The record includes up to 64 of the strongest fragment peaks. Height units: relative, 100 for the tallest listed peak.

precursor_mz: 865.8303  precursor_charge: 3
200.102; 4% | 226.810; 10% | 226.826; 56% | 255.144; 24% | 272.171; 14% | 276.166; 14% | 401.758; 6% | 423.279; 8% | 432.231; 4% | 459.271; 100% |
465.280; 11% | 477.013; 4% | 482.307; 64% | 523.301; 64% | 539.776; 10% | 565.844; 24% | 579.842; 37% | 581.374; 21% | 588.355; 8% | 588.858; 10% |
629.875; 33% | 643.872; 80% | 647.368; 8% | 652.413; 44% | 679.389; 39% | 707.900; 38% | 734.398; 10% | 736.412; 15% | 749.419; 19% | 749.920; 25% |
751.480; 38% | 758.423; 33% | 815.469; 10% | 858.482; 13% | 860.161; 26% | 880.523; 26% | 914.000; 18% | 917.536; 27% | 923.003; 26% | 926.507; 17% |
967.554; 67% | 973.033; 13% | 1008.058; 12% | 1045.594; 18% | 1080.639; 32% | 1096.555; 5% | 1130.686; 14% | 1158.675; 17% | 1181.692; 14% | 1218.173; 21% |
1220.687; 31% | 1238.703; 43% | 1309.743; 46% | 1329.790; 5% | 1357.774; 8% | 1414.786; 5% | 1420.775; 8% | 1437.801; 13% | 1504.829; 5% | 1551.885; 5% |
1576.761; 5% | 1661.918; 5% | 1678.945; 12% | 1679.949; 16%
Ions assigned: 272.171 (y2) | 482.307 (y4) | 581.374 (y5) | 652.413 (y6) | 751.480 (y7) | 880.523 (y8) | 967.554 (y9) | 1080.639 (y10) | 1181.692 (y11) | 1238.703 (y12) | 1309.743 (y13) | 1437.801 (y14) | 1678.945 (y16) | 401.758 (b4++) | 917.536 (b5) | 459.271 (b5++) | 1045.594 (b6) | 523.301 (b6++) | 1158.675 (b7) | 579.842 (b7++) | 643.872 (b8++) | 1357.774 (b9) | 679.389 (b9++) | 1414.786 (b10) | 707.900 (b10++) | 758.423 (b11++) | 858.482 (b13++) | 923.003 (b14++) | 1008.058 (b16++) | 255.144 (y2-NH3) | 465.280 (y4-NH3) | 1220.687 (y12-H2O) | 1420.775 (y14-NH3) | 1661.918 (y16-NH3) | 749.419 (b11-H2O++) | 914.000 (b14-H2O++) | 1130.686 (a7) | 860.161 (precursor-NH3+++) | 200.102 (QA internal) | 749.920 (b11-H2O++ isotope) | 1679.949 (y16 isotope)
Match: [TMTpro]-RVIEDQLQAGTLSEVAVPLPR
How sure: 99%
PTMs: a TMTpro tag on the N-terminus; Measured neutral mass: 2594.469 Da; Order not shown by the fragments: R1-E4, P18-L19, P20-R21
Probably mixed in: [TMTpro]-DNISFGTGVTVVDPLHGDIVK[TMTpro]PAEDTR/4 at m/z 865.97, with 276.166 (y2) | 647.368 (b3) | 734.398 (b4) | 1096.555 (b8) | 1504.829 (y11)

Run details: Digestion was done with trypsin. The instrument in this experiment was Orbitrap Fusion Lumos.